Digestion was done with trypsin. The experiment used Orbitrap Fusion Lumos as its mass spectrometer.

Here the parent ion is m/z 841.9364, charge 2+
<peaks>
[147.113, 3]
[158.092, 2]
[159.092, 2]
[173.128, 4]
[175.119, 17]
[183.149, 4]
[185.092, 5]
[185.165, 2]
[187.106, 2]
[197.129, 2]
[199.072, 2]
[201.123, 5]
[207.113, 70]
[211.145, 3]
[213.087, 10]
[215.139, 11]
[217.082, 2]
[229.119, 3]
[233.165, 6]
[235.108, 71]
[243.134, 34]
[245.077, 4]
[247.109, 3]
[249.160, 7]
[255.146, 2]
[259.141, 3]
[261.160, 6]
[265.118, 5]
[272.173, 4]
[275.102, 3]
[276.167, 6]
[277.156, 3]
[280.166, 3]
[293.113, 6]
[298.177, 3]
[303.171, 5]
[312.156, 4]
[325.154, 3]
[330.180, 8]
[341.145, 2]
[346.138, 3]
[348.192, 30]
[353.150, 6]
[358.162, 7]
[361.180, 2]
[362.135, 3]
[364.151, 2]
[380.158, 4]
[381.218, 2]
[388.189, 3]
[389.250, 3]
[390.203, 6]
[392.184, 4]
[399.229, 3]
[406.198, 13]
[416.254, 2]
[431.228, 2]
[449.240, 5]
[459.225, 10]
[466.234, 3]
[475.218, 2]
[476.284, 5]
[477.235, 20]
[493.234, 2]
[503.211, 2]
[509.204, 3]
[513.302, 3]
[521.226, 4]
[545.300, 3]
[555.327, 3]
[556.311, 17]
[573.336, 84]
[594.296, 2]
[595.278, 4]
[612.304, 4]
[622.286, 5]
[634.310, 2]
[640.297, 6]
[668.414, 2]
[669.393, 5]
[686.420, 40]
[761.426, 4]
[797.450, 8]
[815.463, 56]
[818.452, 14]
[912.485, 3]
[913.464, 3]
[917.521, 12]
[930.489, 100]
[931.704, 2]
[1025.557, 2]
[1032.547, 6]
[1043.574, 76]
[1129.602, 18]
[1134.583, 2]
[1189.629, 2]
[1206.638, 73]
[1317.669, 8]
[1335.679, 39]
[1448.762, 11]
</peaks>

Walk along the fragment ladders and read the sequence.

The precursor ion (m/z 841.9364, charge 2+) has a neutral mass of 1681.858 Da.

y ions, from the C-terminus, starting at water plus a proton (19.018):
y1 175.119: +156.101 = R
y2 276.167: +101.048 = T
y3 389.250: +113.083 = L/I
y4 476.284: +87.034 = S
y5 573.336: +97.052 = P
y6 686.420: +113.084 = L/I
y7 815.463: +129.043 = E
y8 930.489: +115.026 = D
y9 1043.574: +113.085 = L/I
y10 1206.638: +163.064 = Y
y11 1335.679: +129.041 = E
y12 1448.762: +113.083 = L/I
Difference between MH+ and the last y ion: 234.10 = perhaps A + Y, or F + S, or H + P (order unknown)

b series from the N-terminal end, starting value H+ (1.007):
b2 235.108: +234.101 = perhaps A + Y, or F + S, or H + P (order unknown)
b3 348.192: +113.084 = L/I
b4 477.235: +129.043 = E
b5 640.297: +163.062 = Y

Partial sequence: <gap 234.101>LEYLDELPSLTR. L stands for leucine or isoleucine, which have the same mass.

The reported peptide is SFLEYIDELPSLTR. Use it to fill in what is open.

234.101: SF, 234.100 by calculation
Its calculated mass is 1681.856 Da, and the precursor gives 1681.858.

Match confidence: firm, 99%
Identified fragments: 175.119 (y1), 276.167 (y2), 389.250 (y3), 476.284 (y4), 573.336 (y5), 686.420 (y6), 815.463 (y7), 930.489 (y8), 1043.574 (y9), 1206.638 (y10), 1335.679 (y11), 1448.762 (y12), 235.108 (b2), 348.192 (b3), 477.235 (b4), 640.297 (b5), 158.092 (y1-NH3), 259.141 (y2-NH3), 555.327 (y5-H2O), 556.311 (y5-NH3), 668.414 (y6-H2O), 669.393 (y6-NH3), 797.450 (y7-H2O), 399.229 (y7-H2O++), 912.485 (y8-H2O), 913.464 (y8-NH3), 1025.557 (y9-H2O), 1317.669 (y11-H2O), 330.180 (b3-H2O), 459.225 (b4-H2O), 622.286 (b5-H2O), 207.113 (a2), 449.240 (a4), 612.304 (a5), 173.128 (internal SL-CO), 183.149 (internal LP-CO), 185.092 (internal PS), 197.129 (internal LT-H2O), 201.123 (internal SL), 211.145 (internal LP), 215.139 (internal LT), 217.082 (internal DE-CO), 229.119 (internal ID), 233.165 (internal FL-CO), 243.134 (internal LE), 245.077 (internal DE), 249.160 (internal YI-CO), 261.160 (internal FL), 265.118 (internal EY-CO), 275.102 (internal EY-H2O), 277.156 (internal YI), 280.166 (internal LPS-H2O), 293.113 (internal EY), 298.177 (internal LPS), 358.162 (internal IDE), 388.189 (internal LEY-H2O), 390.203 (internal FLE), 392.184 (internal YID), 406.198 (internal LEY), 521.226 (internal EYID)